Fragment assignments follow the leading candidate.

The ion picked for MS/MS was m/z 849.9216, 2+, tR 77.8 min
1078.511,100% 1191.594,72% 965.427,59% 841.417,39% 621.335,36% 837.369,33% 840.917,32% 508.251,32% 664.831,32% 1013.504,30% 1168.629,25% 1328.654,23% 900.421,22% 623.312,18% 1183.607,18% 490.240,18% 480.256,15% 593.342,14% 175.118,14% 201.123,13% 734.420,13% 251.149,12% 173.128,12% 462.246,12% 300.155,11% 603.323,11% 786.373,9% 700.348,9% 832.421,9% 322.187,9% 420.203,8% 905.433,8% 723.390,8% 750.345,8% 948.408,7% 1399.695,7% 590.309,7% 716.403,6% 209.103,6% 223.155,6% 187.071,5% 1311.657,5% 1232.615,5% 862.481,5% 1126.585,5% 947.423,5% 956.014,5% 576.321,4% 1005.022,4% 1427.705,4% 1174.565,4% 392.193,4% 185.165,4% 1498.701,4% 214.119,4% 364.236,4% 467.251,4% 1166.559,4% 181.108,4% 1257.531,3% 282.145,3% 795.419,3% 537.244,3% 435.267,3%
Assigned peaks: 175.118 (y1), 420.203 (y4), 590.309 (y6), 750.345 (y7), 837.369 (y8), 965.427 (y9), 1078.511 (y10), 1191.594 (y11), 1328.654 (y12), 664.831 (y12(2+)), 1399.695 (y13), 700.348 (y13(2+)), 187.071 (b2), 300.155 (b3), 508.251 (b5), 621.335 (b6), 734.420 (b7), 862.481 (b8), 1166.559 (b11), 947.423 (y9-18), 948.408 (y9-17), 1174.565 (y11-17), 282.145 (b3-18), 490.240 (b5-18), 603.323 (b6-18), 716.403 (b7-18), 480.256 (a5), 593.342 (a6), 840.917 (precursor-18(2+)), 841.417 (precursor-17(2+)), 181.108 (internal-AH-28), 209.103 (internal-AH), 223.155 (internal-HL-28), 251.149 (internal-HL), 322.187 (internal-LAH), 364.236 (internal-HLI)
Plausible peptides:
* EGLAHLIQSC[+57.0215]GLGGMR (confidence 0.99)
Modifications: carbamidomethylation on C10
Share of listed intensity explained: 73%
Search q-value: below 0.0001
Protein match: Solute carrier family 12 member 4 (SLC12A4, Q9UP95)
Residues: 772-787
Taxon: Homo sapiens
Likely co-fragmented peptide: SLADQGIINYPYSTR (2+), giving 201.123 (b2), 623.312 (y5), 786.373 (y6), 900.421 (y7), 1013.504 (y8), 1126.585 (y9), 1183.607 (y10)

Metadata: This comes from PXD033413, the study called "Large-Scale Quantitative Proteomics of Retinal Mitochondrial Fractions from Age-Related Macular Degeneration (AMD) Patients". Sampled organism(s): Homo sapiens. Sample details: material: retinal pigment epithelium, organelle-enriched fraction; clinical group: early AMD (Minnesota Grading System stage 2). Peptides were produced with trypsin as the protease. What were the spectra measured on? Orbitrap Fusion Lumos.